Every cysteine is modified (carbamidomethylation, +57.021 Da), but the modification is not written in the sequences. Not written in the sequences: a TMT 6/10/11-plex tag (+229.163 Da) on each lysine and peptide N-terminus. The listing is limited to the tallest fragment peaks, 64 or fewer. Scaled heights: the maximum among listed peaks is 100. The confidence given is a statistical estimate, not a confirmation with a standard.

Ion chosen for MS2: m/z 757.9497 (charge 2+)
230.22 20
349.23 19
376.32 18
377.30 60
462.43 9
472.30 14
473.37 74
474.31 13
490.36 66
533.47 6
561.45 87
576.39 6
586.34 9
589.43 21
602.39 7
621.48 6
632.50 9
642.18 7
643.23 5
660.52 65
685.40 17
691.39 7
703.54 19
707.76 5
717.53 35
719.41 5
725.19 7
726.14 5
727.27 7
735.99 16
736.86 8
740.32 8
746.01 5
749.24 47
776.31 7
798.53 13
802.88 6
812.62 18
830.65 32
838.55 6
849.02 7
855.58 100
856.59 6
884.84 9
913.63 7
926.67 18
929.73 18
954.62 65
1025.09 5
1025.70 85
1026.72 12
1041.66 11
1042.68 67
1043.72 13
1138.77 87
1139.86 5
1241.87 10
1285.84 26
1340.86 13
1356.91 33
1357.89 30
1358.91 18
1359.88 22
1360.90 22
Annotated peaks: {"a1": 349.23, "b1": 377.30, "a2": 462.43, "y4-NH3 or b2-H2O": 472.30, "b2": 490.36, "a3": 533.47, "b3": 561.45, "y5": 586.34, "a4": 632.50, "b4": 660.52, "y6": 685.40, "b5": 717.53, "p-H2O++": 749.24, "y7": 798.53, "b6-H2O": 812.62, "b6": 830.65, "y8-NH3": 838.55, "y8": 855.58, "y8 isotope": 856.59, "b7": 929.73, "y9": 954.62, "y10": 1025.70, "b8": 1026.72, "y11": 1138.77, "y11 isotope": 1139.86, "b10": 1241.87, "b11": 1340.86}
Proposed sequence: FLAVGLVD[Dehydrated]NTVR 80% / FLAVGLVDNT[Dehydrated]VR 10%
Too few site-determining ions to place the modification firmly.
Protein match: Splicing factor 3B subunit 3 (SF3B3, Q15393) | Location: 604-615 | Precursor neutral mass: 1513.885 Da

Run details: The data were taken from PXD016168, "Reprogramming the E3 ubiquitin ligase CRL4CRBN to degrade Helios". In terms of species, the sample is from Homo sapiens. The digestion used trypsin. For these measurements the instrument was Orbitrap Fusion Lumos and fragmentation was done by CID. Expect fragment mass errors of up to 0.5 m/z.